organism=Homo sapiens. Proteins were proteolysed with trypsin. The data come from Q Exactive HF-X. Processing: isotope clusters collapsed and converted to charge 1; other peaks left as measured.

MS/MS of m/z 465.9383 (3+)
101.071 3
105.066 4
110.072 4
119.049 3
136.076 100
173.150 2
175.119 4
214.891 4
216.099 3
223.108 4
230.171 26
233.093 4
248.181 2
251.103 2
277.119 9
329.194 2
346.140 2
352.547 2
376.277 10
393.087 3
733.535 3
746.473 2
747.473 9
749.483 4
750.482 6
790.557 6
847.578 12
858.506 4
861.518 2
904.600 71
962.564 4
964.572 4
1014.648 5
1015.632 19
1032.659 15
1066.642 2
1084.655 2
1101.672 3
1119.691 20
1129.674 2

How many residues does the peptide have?
Residues: 9.

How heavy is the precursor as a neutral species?
The calculation (m/z − 1.00728) × 3 returns 1394.793 Da.

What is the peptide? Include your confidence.
(ac)-AYSQGGGK(tmt)K(tmt) (confidence 99%)

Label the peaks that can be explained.
101.071: Q immonium
136.076: Y immonium
216.099: internal SQ
223.108: internal YS-CO
230.171: tag ion
233.093: internal YS-H2O
251.103: internal YS
277.119: b2
346.140: b3-H2O
376.277: y1
733.535: y2
790.557: y3
847.578: y4
904.600: y5
1015.632: y6-NH3
1032.659: y6
1101.672: y7-H2O
1119.691: y7

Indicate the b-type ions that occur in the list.
b2.

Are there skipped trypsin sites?
1 found, after K8.